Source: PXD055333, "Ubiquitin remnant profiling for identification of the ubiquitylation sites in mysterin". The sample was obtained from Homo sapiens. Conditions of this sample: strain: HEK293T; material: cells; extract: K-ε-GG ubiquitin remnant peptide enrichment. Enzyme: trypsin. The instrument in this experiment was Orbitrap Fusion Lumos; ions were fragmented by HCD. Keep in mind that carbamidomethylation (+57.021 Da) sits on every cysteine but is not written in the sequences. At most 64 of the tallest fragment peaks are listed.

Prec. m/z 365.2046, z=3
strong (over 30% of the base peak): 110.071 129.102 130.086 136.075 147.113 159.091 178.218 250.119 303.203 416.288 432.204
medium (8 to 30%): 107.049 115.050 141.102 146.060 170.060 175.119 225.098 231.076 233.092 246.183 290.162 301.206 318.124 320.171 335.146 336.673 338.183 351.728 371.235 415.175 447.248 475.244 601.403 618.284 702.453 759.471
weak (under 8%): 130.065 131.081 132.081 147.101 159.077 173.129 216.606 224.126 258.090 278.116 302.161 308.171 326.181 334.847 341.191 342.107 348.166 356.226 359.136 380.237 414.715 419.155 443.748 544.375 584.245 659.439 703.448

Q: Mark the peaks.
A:
ion	m/z
y1	147.113
y2	246.183
y3	303.203
y4	416.288
y6	759.471
y6^2+	380.237
b2	278.116
y1-H2O	129.102
y1-NH3	130.086
y6-H2O^2+	371.235
b4-NH3	419.155
a2	250.119
Y immonium	136.075

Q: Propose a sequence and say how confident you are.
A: NYGTK[GG]LGVK - 99%

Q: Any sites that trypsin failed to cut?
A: None were missed.

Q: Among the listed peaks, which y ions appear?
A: y1, y2, y3, y4 and y6.

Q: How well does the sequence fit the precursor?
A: The m/z should be 365.2049 in theory, so the error is -0.7 ppm.

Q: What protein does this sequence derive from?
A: ATP-dependent 6-phosphofructokinase, liver type (PFKL, P17858), residues 673 to 681.